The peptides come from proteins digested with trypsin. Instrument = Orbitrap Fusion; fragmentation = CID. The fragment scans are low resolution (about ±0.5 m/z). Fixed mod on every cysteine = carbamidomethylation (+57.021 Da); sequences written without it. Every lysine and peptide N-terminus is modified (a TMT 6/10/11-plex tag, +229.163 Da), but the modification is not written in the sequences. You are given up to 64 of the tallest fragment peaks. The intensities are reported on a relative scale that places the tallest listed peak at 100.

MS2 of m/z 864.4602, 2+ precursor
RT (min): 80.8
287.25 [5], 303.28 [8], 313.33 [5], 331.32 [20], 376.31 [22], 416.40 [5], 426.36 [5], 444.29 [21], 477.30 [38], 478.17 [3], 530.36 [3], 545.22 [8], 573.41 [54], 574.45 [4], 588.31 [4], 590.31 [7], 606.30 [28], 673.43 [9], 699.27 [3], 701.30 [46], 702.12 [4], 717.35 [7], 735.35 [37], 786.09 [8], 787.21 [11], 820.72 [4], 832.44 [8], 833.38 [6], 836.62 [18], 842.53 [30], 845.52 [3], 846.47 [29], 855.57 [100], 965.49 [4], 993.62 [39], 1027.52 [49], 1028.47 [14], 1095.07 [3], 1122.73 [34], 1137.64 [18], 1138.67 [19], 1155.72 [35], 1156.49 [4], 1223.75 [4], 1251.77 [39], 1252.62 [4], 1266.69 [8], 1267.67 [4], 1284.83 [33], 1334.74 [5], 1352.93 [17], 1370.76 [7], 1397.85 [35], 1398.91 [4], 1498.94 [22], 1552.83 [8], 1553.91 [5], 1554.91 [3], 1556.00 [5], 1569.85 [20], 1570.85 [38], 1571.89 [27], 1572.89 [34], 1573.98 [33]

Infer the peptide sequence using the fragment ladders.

Charge 2+ and m/z 864.4602 put the neutral mass of the precursor at 1726.906 Da.

y ladder from the C-terminus, baseline water + proton = 19.018:
y1 376.31: +357.29 = K(+229.16)
y2 477.30: +100.99 = T
y3 606.30: +129.00 = E
y4 735.35: +129.05 = E
y6 1027.52: +292.17 = a gap that may be E + Y (this step gives no order)
y7 1155.72: +128.20 = Q
y8 1284.83: +129.11 = E
y9 1397.85: +113.02 = L/I
From: last y ion; to: whole peptide (MH+); difference: 330.06 = T with the terminal +229.16

b series, reading in from the N-terminus, initial value a proton (1.007):
b1 331.32: +330.31 = T with the terminal +229.16
b2 444.29: +112.97 = L/I
b3 573.41: +129.12 = E
b4 701.30: +127.89 = Q
b6 993.62: +292.32 = a gap that may be E + Y (this step gives no order)
b7 1122.73: +129.11 = E
b8 1251.77: +129.04 = E
b9 1352.93: +101.16 = T
From the last b ion to the whole peptide (MH+, less water): 356.97 = K(+229.16)

From these steps alone: TLEQ[292.32 Da]EETK. Leu and Ile weigh the same, so both are written L.

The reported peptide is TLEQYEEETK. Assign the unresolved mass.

292.32 = YE (calculated 292.106)
Its calculated mass is 1726.903 Da, and the precursor gives 1726.906.

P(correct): 99%
Explained peaks: 303.28 [a1], 331.32 [b1], 376.31 [y1], 416.40 [a2], 426.36 [b2-H2O], 444.29 [b2], 477.30 [y2], 478.17 [y2 13C], 545.22 [a3], 573.41 [b3], 574.45 [b3 13C], 588.31 [y3-H2O], 606.30 [y3], 673.43 [a4], 701.30 [b4], 702.12 [b4 13C], 717.35 [y4-H2O], 735.35 [y4], 836.62 [a5], 846.47 [b5-H2O or y5-H2O], 855.57 [prec-H2O^2+], 965.49 [a6], 993.62 [b6], 1027.52 [y6], 1028.47 [y6 13C], 1122.73 [b7], 1137.64 [y7-H2O], 1138.67 [y7-NH3], 1155.72 [y7], 1223.75 [a8], 1251.77 [b8], 1252.62 [b8 13C], 1266.69 [y8-H2O], 1284.83 [y8], 1334.74 [b9-H2O], 1352.93 [b9], 1397.85 [y9], 1398.91 [y9 13C]